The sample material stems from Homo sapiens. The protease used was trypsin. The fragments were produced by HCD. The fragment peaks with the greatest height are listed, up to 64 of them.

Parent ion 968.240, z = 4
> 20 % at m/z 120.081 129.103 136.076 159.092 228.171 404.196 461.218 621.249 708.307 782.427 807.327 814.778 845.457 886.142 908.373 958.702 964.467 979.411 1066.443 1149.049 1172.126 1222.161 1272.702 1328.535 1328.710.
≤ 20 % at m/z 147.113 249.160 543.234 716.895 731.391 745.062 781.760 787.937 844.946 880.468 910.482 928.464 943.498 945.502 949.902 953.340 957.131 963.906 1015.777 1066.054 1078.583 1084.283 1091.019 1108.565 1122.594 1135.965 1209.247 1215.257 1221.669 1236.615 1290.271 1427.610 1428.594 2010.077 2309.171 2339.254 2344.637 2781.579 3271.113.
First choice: VKQIESKTAFQEALDAAGDKLVVVDFSATWC[+57.0215]GPC[+57.0215]K isolated at M+1 - high
Modifications: carbamidomethylation on C31 and carbamidomethylation on C34
Theoretical neutral mass: 3867.9175 Da
Share of listed intensity explained: 60%
Bond coverage: 17 of 34
Precursor neutral mass: 3868.931 Da (M+1 peak)
Peak assignments: imm(F) (120.08) | y1-18 (129.10) | y1 (147.11) | imm(W) (159.09) | b2 (228.17) | y3 (404.20) | y4 (461.22) | y5 (621.25) | b22^3 (781.76) | y6 (807.33) | b23^3 (814.78) | b15^2 (844.95) | b16^2 (880.47) | b25^3 (886.14) | y7 (908.37) | y8 (979.41) | b20^2 (1066.05) | y9 (1066.44) | y20^2 (1091.02) | b21^2 (1122.59) | b22^2 (1172.13) | b23^2 (1221.67) | b23^2 M+1 (1222.16) | y11 (1328.54) | b25^2 (1328.71) | y12 (1427.61)